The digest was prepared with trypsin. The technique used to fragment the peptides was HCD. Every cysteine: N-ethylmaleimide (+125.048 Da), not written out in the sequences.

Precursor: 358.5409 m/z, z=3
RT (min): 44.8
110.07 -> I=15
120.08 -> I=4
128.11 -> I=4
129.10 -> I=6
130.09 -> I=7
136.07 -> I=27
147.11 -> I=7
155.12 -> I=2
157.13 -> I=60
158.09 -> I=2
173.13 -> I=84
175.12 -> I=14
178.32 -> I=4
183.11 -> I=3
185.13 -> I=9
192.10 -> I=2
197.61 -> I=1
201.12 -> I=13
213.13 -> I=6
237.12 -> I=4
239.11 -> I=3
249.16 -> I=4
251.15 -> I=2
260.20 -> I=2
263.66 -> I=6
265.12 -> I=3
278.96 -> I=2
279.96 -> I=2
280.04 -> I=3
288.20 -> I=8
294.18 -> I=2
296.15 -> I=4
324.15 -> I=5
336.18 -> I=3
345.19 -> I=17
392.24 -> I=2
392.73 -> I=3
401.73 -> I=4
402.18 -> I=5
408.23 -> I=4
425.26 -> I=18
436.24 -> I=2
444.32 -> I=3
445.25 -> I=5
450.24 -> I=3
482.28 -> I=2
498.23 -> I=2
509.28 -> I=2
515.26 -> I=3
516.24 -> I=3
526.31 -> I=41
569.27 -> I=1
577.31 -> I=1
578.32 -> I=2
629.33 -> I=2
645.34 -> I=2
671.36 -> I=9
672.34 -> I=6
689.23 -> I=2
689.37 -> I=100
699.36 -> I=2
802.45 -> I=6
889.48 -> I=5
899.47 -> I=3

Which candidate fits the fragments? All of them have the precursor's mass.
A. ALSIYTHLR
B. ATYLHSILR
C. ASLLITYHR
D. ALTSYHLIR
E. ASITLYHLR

The answer is A. Ion matches (b and y): 13 for A, 2 for B, 5 for C, 5 for D and 6 for E.

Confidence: confident
Interpreted peaks: 175.12 -> y_1 | 288.20 -> y_2 | 425.26 -> y_3 | 213.13 -> y_3++ | 526.31 -> y_4 | 263.66 -> y_4++ | 689.37 -> y_5 | 345.19 -> y_5++ | 802.45 -> y_6 | 401.73 -> y_6++ | 889.48 -> y_7 | 445.25 -> y_7++ | 185.13 -> b_2 | 158.09 -> y_1-NH3 | 408.23 -> y_3-NH3 | 509.28 -> y_4-NH3 | 671.36 -> y_5-H2O | 672.34 -> y_5-NH3 | 336.18 -> y_5-H2O++ | 392.73 -> y_6-H2O++ | 436.24 -> y_7-H2O++ | 157.13 -> a_2 | 173.13 -> internal-LS-CO | 183.11 -> internal-LS-H2O | 201.12 -> internal-LS | 237.12 -> internal-YT-CO | 239.11 -> internal-TH | 251.15 -> internal-HL | 265.12 -> internal-YT | 402.18 -> internal-YTH | 515.26 -> internal-IYTH | 110.07 -> imm H | 136.07 -> imm Y